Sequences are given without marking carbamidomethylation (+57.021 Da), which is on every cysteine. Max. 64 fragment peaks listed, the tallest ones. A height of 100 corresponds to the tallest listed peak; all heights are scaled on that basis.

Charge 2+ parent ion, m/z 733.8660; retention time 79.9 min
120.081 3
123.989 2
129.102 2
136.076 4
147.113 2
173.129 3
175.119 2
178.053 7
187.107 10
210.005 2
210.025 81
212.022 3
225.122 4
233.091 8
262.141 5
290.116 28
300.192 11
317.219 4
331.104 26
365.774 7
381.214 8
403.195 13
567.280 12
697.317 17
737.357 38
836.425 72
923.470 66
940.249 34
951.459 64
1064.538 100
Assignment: [+27.9949]-GFGILDVGFRDDK 0.80
Precursor neutral mass: 1465.717 Da
Peaks accounted for:
  1064.538 y9
  836.425 y7
  951.459 y8
  737.357 y6
  290.116 b3
  403.195 b4
  233.091 b2
  262.141 y2
  120.081 imm(F)
  147.113 y1
  129.102 y1-H2O

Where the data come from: organism=Chlamydomonas reinhardtii. The sample: material: cells, membrane-enriched pellet; treatment: UV-B; time: 16 h; medium: High Salt Medium. Proteolytic enzyme: trypsin. The spectra were recorded on Q Exactive HF.